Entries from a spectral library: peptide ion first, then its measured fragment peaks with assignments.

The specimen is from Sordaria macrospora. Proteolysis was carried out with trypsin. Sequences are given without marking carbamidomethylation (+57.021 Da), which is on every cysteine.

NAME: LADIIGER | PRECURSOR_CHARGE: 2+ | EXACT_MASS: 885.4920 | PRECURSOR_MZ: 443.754
70.066=3.21
72.081=5.09
86.097=100.00 <imm(L/I)>
126.472=1.02
157.133=47.29 <a2>
158.092=2.31 <y1-NH3>
171.149=2.09
175.119=12.51 <y1>
183.149=1.14
185.128=26.05 <b2>
187.072=1.09 <internal AD>
199.181=1.16 <internal II-CO>
201.123=10.06 <internal DI-CO>
227.174=1.02 <internal II>
229.118=2.62 <internal DI>
300.155=33.30 <b3>
301.794=1.45
304.163=1.91 <y2>
326.145=2.22
344.155=4.79 <y3-NH3>
361.183=17.72 <y3>
385.245=5.70 <a4>
413.238=3.19 <b4>
434.752=1.59 <p-H2O 2+>
457.240=3.12 <y4-NH3>
474.267=33.03 <y4>
587.353=21.46 <y5>
685.350=1.23 <y6-NH3>
702.377=41.94 <y6>
773.417=15.15 <y7>
Reliability: 0.99

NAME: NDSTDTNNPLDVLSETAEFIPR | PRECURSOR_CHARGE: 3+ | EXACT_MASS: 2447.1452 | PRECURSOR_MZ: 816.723
175.114=12.46
185.166=2.29 <internal VL-CO>
189.087=2.38 <internal ST>
201.124=2.16 <internal LS>
211.143=1.99 <internal PL>
213.086=1.91
213.160=2.07 <internal VL>
215.103=1.95 <internal DV>
217.082=4.55 <internal TD>
230.077=17.83 <b2>
230.114=3.81
255.144=6.97 <y2-NH3>
272.171=68.12 <y2>
300.117=6.68 <internal TDT-H2O>
301.786=2.30
317.109=3.02 <b3>
318.131=3.21 <internal TDT>
326.170=34.06 <internal PLD>
355.070=2.52
385.255=19.98 <y3>
400.147=5.47 <b4-H2O>
403.156=4.57
425.239=2.83 <internal PLDV>
431.656=2.35
440.212=6.71 <internal NPLD>
500.192=2.23
532.324=30.96 <y4>
533.181=5.85 <b5>
594.744=3.44
616.220=3.38 <b6-H2O>
661.366=40.67 <y5>
713.235=2.03
732.403=37.89 <y6>
748.273=6.26 <b7>
827.285=3.46
828.268=6.82
833.451=50.20 <y7>
844.309=7.10 <b8-H2O>
845.292=19.37 <b8-NH3>
862.315=30.91 <b8>
944.496=1.95
945.486=2.49
959.373=2.67 <b9>
962.492=30.13 <y8>
1031.510=13.85 <y9-H2O>
1049.523=100.00 <y9>
1051.517=2.73
1144.592=5.84 <y10-H2O>
1162.611=33.69 <y10>
1187.485=18.16 <b11>
1188.463=11.05
1252.487=2.93
1261.696=3.58
1262.674=3.39
1269.527=8.92 <b12-NH3>
1270.502=2.87
1286.531=3.84
1287.544=6.18
1359.705=4.17
1376.681=10.44
1377.712=14.50
1400.606=2.57
1859.408=2.44
2259.566=2.68
Reliability: 0.99

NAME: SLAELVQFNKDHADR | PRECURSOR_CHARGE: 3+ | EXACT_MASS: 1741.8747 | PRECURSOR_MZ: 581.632
120.081=2.60 <imm(F)>
126.485=2.19
128.107=1.07
155.081=1.07
173.092=3.72 <internal AE-CO>
173.128=100.00 <a2>
175.119=13.99 <y1>
185.128=1.10 <internal LA>
185.164=3.83 <internal LV-CO>
201.088=14.42 <internal AE>
201.123=34.40 <b2>
212.103=3.55
213.159=1.32 <internal LV>
228.134=3.96 <internal VQ>
243.132=2.43 <internal EL>
257.197=2.63
272.160=6.87 <b3>
290.144=1.54 <y2>
298.136=1.02 <y5-H2O 2+>
314.170=16.82 <internal LAE>
341.218=1.46 <internal LVQ>
361.181=3.71 <y3>
383.189=1.12 <b4-H2O>
385.244=3.03
401.201=1.98 <b4>
403.268=1.10
413.239=3.45 <internal AELV>
429.268=1.27
496.275=1.22 <b5-H2O>
498.241=24.08 <y4>
501.740=4.18 <y8 2+>
556.762=3.92 <y9-H2O 2+>
557.257=8.06 <y9-NH3 2+>
565.771=5.94 <y9 2+>
613.268=10.05 <y5>
615.304=12.32 <y10 2+>
671.843=10.52 <y11 2+>
715.401=9.34
727.365=1.62 <b13 2+>
727.853=1.08 <y12-NH3 2+>
736.372=7.68 <y12 2+>
741.365=6.60 <y6>
762.880=1.30 <y13-H2O 2+>
763.364=1.42 <y13-NH3 2+>
771.884=29.27 <y13 2+>
801.583=1.12
838.350=1.34
855.411=12.84 <y7>
862.464=3.91
984.461=1.93 <y8-H2O>
985.431=2.10
1002.475=23.46 <y8>
1045.527=5.62
1113.517=6.77 <y9-NH3>
1130.534=16.37 <y9>
1131.515=1.77
1229.592=5.57 <y10>
1368.642=3.89
Reliability: 0.99

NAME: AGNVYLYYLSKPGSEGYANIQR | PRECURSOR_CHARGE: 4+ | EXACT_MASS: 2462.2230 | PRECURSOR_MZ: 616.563
169.134=6.22
172.072=5.85
175.119=10.39 <y1>
197.129=4.89
201.087=3.41
214.119=3.60 <internal NV>
216.134=20.04 <internal SK>
243.109=14.65 <b3>
249.159=19.51 <internal YL-CO>
277.154=13.61 <internal YL>
286.150=3.54 <y2-NH3>
287.099=4.16
297.154=4.92
299.138=9.29 <internal YY-CO>
303.177=11.83 <y2>
314.183=8.32 <a4>
327.134=4.15 <internal YY>
342.177=8.01 <b4>
358.137=4.46
371.155=2.85 <internal PGSE>
371.239=3.08
416.261=9.69 <y3>
426.250=3.33
440.217=6.22 <internal YLY>
460.220=11.11
476.266=4.94
488.215=7.84 <b5-NH3>
505.239=5.99 <b5>
513.277=4.87 <y4-NH3>
530.308=31.88 <y4>
556.269=2.93
573.301=7.75
590.335=2.83
601.344=35.94 <y5>
618.326=9.70 <b6>
650.328=5.29
674.337=3.79
707.352=9.55
736.362=5.98
738.331=6.98
764.386=10.61
765.380=6.02
781.396=6.31 <b7>
794.379=11.44
804.427=2.99
821.423=16.48 <y7>
837.405=2.79
842.432=10.15
865.414=2.81
870.454=14.21
919.450=4.45
923.476=2.84
934.458=43.29
983.487=3.67
1035.486=4.88
1036.547=4.53
1082.511=3.51
1094.511=6.71 <y10>
1173.547=3.45 <y11-H2O>
1174.540=6.57 <y11-NH3>
1191.574=100.00 <y11>
1319.668=7.50 <y12>
1406.695=14.75 <y13>
1519.782=16.88 <y14>
Reliability: 0.99

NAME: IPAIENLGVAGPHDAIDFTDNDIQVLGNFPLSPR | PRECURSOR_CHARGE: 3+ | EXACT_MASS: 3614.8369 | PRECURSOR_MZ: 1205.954
272.171=22.01 <y2>
282.181=32.47 <b3>
359.202=15.33 <y3>
367.271=10.41 <a4>
395.266=6.10 <b4>
411.223=15.89 <internal PAIE>
478.203=4.31
508.238=6.96
524.308=6.63 <b5>
525.267=7.24 <internal PAIEN>
569.340=65.19 <y5>
621.327=9.04 <b6-NH3>
638.353=19.26 <b6>
716.409=22.13 <y6>
751.435=7.18 <b7>
752.429=5.24
777.375=5.40
794.437=5.84
818.409=3.98
830.449=15.27 <y7>
865.473=8.26
887.471=100.00 <y8>
907.511=7.60 <b9>
933.432=7.88
1000.557=98.63 <y9>
1099.623=51.46 <y10>
1138.545=9.27 <b22 2+>
1139.063=9.75
1174.576=6.33
1210.672=6.89 <y11-NH3>
1211.648=6.26
1227.677=57.42 <y11>
1299.524=4.03
1309.641=4.05
1340.774=24.56 <y12>
1342.767=7.88
1370.561=4.28
1384.716=7.45 <b14>
1434.195=6.38
1455.748=14.31 <b15>
1455.781=18.96 <y13>
1457.762=5.91
1525.636=6.38
1547.747=4.28
1568.806=4.69
1569.846=15.21 <y14>
1570.829=17.99
1571.796=9.61
1611.719=5.57
1612.275=5.32
1639.721=4.57
1668.803=3.90
1683.852=12.68 <b17>
1684.869=28.15 <y15>
1752.820=4.23
1766.800=4.05
1786.898=9.72
1931.946=5.87
1933.001=12.49 <y17>
1933.976=8.51
2046.956=6.23
2047.992=11.54 <y18>
2163.016=12.96
2405.103=7.51
Reliability: 0.99